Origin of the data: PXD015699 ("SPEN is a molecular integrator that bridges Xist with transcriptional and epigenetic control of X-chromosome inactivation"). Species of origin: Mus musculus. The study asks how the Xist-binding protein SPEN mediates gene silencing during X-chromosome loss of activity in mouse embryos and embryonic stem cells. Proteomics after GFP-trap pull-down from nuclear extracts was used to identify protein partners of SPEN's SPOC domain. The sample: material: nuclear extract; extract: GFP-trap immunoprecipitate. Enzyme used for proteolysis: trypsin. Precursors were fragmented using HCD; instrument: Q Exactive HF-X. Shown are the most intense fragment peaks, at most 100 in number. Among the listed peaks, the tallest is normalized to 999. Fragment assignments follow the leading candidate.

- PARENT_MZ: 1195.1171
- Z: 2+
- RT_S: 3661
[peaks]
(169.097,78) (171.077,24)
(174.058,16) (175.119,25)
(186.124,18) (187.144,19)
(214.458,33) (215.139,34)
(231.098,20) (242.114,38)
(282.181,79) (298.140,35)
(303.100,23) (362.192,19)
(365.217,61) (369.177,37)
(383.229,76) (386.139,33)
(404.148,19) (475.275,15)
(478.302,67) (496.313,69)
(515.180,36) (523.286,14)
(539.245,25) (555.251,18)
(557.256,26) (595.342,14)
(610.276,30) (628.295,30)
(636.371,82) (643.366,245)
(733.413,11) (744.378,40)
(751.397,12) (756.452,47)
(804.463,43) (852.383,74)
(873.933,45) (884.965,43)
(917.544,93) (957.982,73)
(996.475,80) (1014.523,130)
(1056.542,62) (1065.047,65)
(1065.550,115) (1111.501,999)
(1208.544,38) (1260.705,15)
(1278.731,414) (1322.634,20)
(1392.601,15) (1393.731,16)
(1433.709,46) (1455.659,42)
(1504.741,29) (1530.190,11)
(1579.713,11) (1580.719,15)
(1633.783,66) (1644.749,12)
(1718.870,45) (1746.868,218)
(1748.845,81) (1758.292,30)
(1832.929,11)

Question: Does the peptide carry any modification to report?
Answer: No.

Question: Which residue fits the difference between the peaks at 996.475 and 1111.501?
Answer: The gap amounts to 115.026; the matching residue is aspartate (D) at residue mass 115.027.

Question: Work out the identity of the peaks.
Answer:
ion	m/z
int(AP)	169.10
b2-18	171.08
int(IT-28)	187.14
int(IT)	215.14
b3-18	242.11
int(LPA)	282.18
int(PAE)	298.14
y3	362.19
int(APAE)	369.18
int(PAIT)	383.23
y4	475.28
int(PAITI)	496.31
int(PPKAE)	523.29
b6-18	539.25
b6	557.26
b7	628.30
int(PPKAEL)	636.37
y6	643.37
y7	756.45
b17(2+)	873.93
b19(2+)	957.98
b10	996.48
b20(2+)	1014.52
b21-17(2+)	1056.54
b21(2+)	1065.05
y20(2+)	1065.55
b11	1111.50
b12	1208.54
y12	1278.73
b14	1433.71
b15	1504.74
b16	1633.78
a17	1718.87
b17	1746.87

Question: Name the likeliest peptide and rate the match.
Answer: TSAPAEAPRDDPPKAELPAITIE, probability 0.99